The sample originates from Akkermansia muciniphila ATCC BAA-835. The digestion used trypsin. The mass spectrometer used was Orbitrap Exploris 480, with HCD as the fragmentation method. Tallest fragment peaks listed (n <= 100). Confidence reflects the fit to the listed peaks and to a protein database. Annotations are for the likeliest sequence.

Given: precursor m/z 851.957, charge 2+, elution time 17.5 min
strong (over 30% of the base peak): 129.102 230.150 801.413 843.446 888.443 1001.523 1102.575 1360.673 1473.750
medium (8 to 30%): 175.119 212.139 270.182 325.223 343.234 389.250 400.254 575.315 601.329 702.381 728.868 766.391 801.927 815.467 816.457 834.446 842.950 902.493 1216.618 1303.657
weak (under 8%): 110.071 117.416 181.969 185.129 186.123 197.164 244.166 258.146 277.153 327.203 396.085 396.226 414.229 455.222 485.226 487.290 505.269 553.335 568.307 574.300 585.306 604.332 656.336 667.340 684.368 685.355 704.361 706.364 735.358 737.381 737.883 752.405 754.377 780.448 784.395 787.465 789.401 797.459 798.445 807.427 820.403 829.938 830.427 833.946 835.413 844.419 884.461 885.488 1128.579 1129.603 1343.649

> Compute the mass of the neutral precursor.
1701.899 Da, which is the difference m/z − 1.00728 multiplied by 2.

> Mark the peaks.
175.119 = y1; 389.250 = y3; 575.315 = y5; 704.361 = y6; 801.413 = y7; 888.443 = y8; 1001.523 = y9; 1102.575 = y10; 1216.618 = y11; 1303.657 = y12; 1360.673 = y13; 1473.750 = y14; 737.381 = y14^2+; 230.150 = b2; 343.234 = b3; 400.254 = b4; 487.290 = b5; 601.329 = b6; 702.381 = b7; 815.467 = b8; 902.493 = b9; 1128.579 = b11; 784.395 = y7-17; 1343.649 = y13-17; 728.868 = y14-17^2+; 212.139 = b2-18; 325.223 = b3-18; 684.368 = b7-18; 685.355 = b7-17; 797.459 = b8-18; 798.445 = b8-17; 787.465 = a8; 842.950 = precursor-18^2+; 843.446 = precursor-17^2+; 258.146 = internal LGS; 737.883 = y14^2+ isotope

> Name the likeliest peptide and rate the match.
TKLGSNTISPEGETIR 0.99

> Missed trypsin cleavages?
The count is 1, after K2.

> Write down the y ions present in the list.
y1, y3, y5, y6, y7, y8, y9, y10, y11, y12, y13 and y14.